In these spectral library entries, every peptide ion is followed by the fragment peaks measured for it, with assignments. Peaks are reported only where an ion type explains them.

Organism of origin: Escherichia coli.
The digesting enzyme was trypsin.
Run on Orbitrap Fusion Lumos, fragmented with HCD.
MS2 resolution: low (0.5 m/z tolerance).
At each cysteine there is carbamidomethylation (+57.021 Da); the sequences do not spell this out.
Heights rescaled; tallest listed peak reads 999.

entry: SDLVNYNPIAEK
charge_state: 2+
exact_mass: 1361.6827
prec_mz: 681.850
mzs: [129.1, 136.1, 147.1, 175.2, 203.1, 316.2, 347.2, 557.3, 558.3, 671.3, 834.3, 948.5]
intensities: [999, 277, 236, 236, 351, 548, 305, 689, 340, 207, 199, 337]
label: ["y1-H2O", "immonium Y", "y1", "a2", "b2", "b3", "y3", "y5", "y5 13C", "y6", "y7", "y8"]
Est. probability: 99%